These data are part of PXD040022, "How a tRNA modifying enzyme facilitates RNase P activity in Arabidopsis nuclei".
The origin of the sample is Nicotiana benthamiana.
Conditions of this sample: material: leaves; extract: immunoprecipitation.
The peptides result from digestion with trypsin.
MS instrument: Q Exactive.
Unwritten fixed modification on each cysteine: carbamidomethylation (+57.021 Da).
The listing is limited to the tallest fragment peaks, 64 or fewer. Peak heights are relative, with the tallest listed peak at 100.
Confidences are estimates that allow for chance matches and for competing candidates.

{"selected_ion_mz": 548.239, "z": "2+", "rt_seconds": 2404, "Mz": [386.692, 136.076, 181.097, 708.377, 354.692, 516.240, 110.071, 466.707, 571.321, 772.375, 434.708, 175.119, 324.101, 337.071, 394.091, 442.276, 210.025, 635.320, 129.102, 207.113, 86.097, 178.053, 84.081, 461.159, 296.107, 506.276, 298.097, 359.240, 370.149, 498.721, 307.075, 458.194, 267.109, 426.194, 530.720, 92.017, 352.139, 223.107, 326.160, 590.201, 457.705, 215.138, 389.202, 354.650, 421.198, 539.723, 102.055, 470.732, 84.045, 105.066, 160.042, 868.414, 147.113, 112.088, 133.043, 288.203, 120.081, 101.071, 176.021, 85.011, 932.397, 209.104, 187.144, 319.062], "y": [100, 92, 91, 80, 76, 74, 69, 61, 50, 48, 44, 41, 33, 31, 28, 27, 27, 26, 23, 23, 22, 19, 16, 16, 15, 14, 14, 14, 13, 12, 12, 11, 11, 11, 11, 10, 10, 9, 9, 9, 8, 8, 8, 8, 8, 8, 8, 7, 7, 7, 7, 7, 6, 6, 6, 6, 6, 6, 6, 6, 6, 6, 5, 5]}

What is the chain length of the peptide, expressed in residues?
8 residues.

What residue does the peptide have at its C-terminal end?
Arginine, symbol R.

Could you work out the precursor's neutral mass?
1094.463 Da, found by subtracting 1.00728 from the m/z and multiplying the difference by 2.

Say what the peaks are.
84.045 = E-H2O immonium, 86.097 = L/I immonium, 102.055 = E immonium, 110.071 = H immonium, 112.088 = R-NH3 immonium, 133.043 = C(cam) immonium, 136.076 = Y immonium, 175.119 = y1, 267.109 = internal HE, 288.203 = y2, 296.107 = a2, 298.097 = internal CH, 324.101 = b2, 354.692 = y6-CH4SO²⁺, 359.240 = y3, 386.692 = y6²⁺, 434.708 = y7-CH4SO²⁺, 442.276 = y4-CH4SO, 457.705 = y7-H2O²⁺, 458.194 = y7-NH3²⁺, 461.159 = b3, 466.707 = y7²⁺, 506.276 = y4, 516.240 = precursor-CH4SO²⁺, 539.723 = precursor-NH3²⁺, 571.321 = y5-CH4SO, 590.201 = b4, 635.320 = y5, 708.377 = y6-CH4SO, 772.375 = y6, 868.414 = y7-CH4SO, 932.397 = y7

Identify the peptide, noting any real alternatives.
YCHEM[Oxidation]ALR, high

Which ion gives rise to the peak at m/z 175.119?
At m/z 175.119 the ion is y1, which denotes the last residue (R), charge 1+.

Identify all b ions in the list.
b2, b3 and b4.